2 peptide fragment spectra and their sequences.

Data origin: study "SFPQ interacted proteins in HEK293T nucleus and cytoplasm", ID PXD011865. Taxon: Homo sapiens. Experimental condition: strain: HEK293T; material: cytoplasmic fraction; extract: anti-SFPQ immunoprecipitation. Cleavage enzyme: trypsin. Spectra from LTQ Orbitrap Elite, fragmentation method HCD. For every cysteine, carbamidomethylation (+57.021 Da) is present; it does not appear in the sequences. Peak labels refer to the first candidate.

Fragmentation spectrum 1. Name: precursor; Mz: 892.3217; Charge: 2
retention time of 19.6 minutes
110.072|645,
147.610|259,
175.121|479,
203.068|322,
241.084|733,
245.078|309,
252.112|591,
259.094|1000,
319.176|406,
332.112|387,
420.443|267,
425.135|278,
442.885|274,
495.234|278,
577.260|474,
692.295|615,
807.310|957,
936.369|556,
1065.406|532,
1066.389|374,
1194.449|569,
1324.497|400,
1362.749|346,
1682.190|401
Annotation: 175.121 [y1], 203.068 [internal-SD], 241.084 [b2-H2O], 245.078 [internal-DE], 259.094 [b2], 319.176 [y3], 332.112 [internal-ESD], 577.260 [y5], 692.295 [y6], 807.310 [y7], 936.369 [y8], 1065.406 [y9], 1194.449 [y10]
Assignment: EESDEEEEDDEESGR 99%
Mods: none; Error: +5.6 ppm; Cleavages seen: 9 of 14; Source protein: RNA-binding protein 33 (RBM33, Q96EV2); Protein positions: 203-217

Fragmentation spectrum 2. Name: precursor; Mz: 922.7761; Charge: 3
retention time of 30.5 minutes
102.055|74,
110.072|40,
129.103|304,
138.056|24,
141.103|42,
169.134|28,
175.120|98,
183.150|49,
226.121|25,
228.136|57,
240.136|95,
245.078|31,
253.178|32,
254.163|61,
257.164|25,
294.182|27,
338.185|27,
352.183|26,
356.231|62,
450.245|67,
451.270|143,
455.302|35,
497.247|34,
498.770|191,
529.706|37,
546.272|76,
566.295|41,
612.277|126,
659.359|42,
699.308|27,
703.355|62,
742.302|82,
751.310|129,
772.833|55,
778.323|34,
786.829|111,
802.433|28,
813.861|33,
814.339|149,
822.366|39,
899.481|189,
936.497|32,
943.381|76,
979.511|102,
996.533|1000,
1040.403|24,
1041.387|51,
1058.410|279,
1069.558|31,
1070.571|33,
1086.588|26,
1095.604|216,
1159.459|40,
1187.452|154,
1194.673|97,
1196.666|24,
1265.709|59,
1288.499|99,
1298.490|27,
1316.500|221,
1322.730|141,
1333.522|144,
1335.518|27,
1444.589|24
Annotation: 102.055 [imm. E], 110.072 [imm. H], 175.120 [y1], 228.136 [internal-GAV], 245.078 [internal-ED], 254.163 [b2], 257.164 [internal-KGA], 294.182 [internal-VPP], 338.185 [y2], 352.183 [y5++], 356.231 [internal-KGAV], 450.245 [y7++], 451.270 [y3], 497.247 [b4], 498.770 [y8++], 529.706 [b9++], 546.272 [internal-PPVHD], 566.295 [y4], 612.277 [b5], 659.359 [internal-PPVHDI], 699.308 [b6], 703.355 [y5], 742.302 [b13-H2O++], 751.310 [b13++], 778.323 [b14-NH3++], 786.829 [b14++], 802.433 [y6], 814.339 [b7], 899.481 [y7], 943.381 [b8], 979.511 [y8-NH3], 996.533 [y8], 1040.403 [b9-H2O], 1041.387 [b9-NH3], 1058.410 [b9], 1095.604 [y9], 1159.459 [a10], 1187.452 [b10], 1194.673 [y10], 1265.709 [y11], 1288.499 [a11], 1298.490 [b11-H2O], 1316.500 [b11], 1322.730 [y12], 1444.589 [b12]
Assignment: RPNEDSDEDEEKGAVVPPVHDIYR 99%
Mods: none; Error: +6.2 ppm; Cleavages seen: 21 of 23; Source protein: Cleavage stimulation factor subunit 3 (CSTF3, Q12996); Protein positions: 686-709